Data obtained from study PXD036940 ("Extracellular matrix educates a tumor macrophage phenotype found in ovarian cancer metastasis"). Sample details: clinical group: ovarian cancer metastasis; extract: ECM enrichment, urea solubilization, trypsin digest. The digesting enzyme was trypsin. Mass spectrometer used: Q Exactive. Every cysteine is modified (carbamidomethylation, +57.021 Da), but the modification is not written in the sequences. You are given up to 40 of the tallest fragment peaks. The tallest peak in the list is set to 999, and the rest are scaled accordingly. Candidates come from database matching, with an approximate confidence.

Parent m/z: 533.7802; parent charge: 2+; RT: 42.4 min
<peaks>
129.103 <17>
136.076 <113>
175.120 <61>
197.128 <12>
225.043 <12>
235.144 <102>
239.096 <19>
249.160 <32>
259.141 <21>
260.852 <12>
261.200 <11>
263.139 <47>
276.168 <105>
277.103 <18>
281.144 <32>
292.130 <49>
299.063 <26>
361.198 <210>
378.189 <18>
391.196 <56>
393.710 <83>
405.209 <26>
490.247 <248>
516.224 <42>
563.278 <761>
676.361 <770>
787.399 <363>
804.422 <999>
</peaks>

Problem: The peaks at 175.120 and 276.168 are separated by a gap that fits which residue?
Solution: The peaks are 101.048 apart, matching threonine (T) with residue mass 101.048.

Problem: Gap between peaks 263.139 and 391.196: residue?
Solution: The residue matching the gap of 128.057 is glutamine (Q), residue mass 128.059.

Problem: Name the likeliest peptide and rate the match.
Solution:
#1 VYQIGTETR [high]

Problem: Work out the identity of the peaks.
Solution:
m/z 804.422: y7
m/z 676.361: y6
m/z 563.278: y5
m/z 787.399: y7-NH3
m/z 136.076: Y immonium
m/z 276.168: y2
m/z 235.144: a2
m/z 393.710: y7-H2O 2+
m/z 175.120: y1
m/z 391.196: b3
m/z 292.130: internal-YQ
m/z 263.139: b2
m/z 405.209: y3
m/z 259.141: y2-NH3

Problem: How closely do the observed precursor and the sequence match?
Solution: That is an error of +0.4 ppm, since the calculated m/z is 533.7800.

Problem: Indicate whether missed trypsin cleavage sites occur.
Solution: Missed cleavages: none.

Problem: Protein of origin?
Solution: Prenylcysteine oxidase 1 (PCYOX1, Q9UHG3), residues 296 to 304.